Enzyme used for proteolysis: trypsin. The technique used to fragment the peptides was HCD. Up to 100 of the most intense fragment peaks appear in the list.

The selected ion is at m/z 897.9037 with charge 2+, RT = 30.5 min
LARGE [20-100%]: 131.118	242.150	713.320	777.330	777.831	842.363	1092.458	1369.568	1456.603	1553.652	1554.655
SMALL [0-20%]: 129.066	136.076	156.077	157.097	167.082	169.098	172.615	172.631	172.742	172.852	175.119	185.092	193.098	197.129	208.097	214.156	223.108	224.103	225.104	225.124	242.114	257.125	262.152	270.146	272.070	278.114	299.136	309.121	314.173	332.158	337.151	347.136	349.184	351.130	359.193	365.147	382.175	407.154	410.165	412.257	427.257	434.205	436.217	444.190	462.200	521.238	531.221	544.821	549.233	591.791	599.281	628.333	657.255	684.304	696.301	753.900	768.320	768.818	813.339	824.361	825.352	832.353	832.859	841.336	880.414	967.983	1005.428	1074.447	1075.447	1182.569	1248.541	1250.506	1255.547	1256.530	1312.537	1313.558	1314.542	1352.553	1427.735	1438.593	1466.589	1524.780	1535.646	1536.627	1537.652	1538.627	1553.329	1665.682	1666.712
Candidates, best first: {"LQPSGGYSYENYSSSR": "confident"}
PTMs: none; Monoisotopic mass: 1793.7857 Da; Mass error: +4.0 ppm; Intensity explained: 78%; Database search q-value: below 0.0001; Observed mass: 1793.793 Da; Order taken from the database: L1-Q2, G6-Y7
Marked peaks:
  175.119 y1
  262.152 y2
  349.184 y3
  436.217 y4
  599.281 y5
  713.320 y6
  842.363 y7
  1005.428 y8
  1092.458 y9
  1312.537 y11
  1369.568 y12
  1456.603 y13
  1553.652 y14
  777.330 y14(2+)
  242.150 b2
  332.158 y3-17
  696.301 y6-17
  824.361 y7-18
  1074.447 y9-18
  1075.447 y9-17
  1352.553 y12-17
  1438.593 y13-18
  1535.646 y14-18
  1536.627 y14-17
  768.320 y14-18(2+)
  768.818 y14-17(2+)
  832.353 y15-18(2+)
  225.124 b2-17
  214.156 a2
  157.097 int PS-28
  167.082 int PS-18
  185.092 int PS
  224.103 int PSG-18
  242.114 int PSG
  278.114 int NY
  299.136 int PSGG
  347.136 int NYS-18
  365.147 int NYS
  407.154 int YEN
  462.200 int PSGGY
  549.233 int PSGGYS
  136.076 Imm-Y
  777.831 y14(2+) isotope
  832.859 y15-18(2+) isotope
  1554.655 y14 isotope